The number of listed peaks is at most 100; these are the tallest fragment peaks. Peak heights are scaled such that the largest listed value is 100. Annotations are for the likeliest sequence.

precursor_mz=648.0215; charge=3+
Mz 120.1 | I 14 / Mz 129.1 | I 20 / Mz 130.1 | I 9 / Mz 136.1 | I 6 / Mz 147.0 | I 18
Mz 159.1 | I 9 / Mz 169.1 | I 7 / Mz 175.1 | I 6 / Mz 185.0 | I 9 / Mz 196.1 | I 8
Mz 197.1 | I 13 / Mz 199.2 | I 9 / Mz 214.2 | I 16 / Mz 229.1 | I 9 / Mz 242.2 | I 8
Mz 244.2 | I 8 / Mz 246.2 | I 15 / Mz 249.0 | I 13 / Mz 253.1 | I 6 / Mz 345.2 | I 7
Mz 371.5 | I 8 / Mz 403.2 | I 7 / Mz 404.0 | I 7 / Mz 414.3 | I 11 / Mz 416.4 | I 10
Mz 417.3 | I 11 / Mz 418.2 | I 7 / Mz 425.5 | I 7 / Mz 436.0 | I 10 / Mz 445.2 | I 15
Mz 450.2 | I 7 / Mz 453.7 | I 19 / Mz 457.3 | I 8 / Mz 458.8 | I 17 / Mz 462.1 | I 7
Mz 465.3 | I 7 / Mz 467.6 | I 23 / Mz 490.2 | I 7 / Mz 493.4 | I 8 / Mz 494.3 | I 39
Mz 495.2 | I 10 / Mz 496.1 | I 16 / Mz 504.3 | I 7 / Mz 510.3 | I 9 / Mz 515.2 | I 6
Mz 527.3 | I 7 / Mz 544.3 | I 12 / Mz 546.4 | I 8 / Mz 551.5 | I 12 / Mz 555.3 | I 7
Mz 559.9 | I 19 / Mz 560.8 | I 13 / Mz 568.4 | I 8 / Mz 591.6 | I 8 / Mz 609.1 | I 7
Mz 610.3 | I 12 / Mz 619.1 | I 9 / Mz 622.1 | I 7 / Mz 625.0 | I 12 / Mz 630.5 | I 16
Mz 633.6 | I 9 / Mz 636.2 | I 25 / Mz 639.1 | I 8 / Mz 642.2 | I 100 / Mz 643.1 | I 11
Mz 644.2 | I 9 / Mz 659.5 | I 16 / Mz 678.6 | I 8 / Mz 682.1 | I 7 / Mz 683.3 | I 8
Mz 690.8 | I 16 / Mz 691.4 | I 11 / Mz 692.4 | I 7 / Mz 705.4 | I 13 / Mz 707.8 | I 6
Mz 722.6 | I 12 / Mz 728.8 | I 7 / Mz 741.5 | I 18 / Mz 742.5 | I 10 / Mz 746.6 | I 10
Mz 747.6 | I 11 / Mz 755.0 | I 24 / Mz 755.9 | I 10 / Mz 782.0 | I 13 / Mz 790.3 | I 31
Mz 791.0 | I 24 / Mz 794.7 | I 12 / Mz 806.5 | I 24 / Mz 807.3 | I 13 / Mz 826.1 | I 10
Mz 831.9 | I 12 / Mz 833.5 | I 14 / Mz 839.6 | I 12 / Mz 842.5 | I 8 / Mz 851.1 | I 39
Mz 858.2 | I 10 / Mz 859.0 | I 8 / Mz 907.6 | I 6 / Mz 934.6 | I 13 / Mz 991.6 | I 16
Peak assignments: y1+ +K = 147.0, y2+ +V = 246.2, y3+ +V = 345.2, y4+ +A = 416.4, y5+ +Q = 544.3, y6+ +D = 659.5, y7+ +F = 806.5, y7++ = 404.0, y8+ +Q = 934.6, y9+ +G = 991.6, y14++ = 794.7, y15++ +L = 851.1, y16++ +L = 907.6, b2+ +QL = 242.2, y5-NH3+ = 527.3, b4-H2O+ = 493.4, b4-NH3+ = 494.3, b6-NH3+ = 705.4, b7-NH3+ = 833.5, b14-H2O++ = 790.3, a2+ = 214.2, immonium F = 120.1, b4-NH3+ 13C = 495.2, y7+ 13C = 807.3
Assignment: QLLRPNQTGQFDQAVVK (very high)
Calculated mass: 1941.0432 Da; Precursor error: -0.3 ppm; Share of listed intensity explained: 29%; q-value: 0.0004; Precursor neutral mass: 1941.043 Da

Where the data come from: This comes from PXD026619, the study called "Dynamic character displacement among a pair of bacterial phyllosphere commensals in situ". Species in the dataset: Rhizobium sp. Leaf68 and Sphingomonas sp. Leaf257. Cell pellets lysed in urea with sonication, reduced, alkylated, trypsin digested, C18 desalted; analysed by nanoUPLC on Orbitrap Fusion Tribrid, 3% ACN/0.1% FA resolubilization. Digestion enzyme: trypsin. Tandem mass spectra were obtained on Orbitrap Fusion by means of HCD fragmentation. Low-resolution MS/MS; allow 0.5 m/z on fragment masses.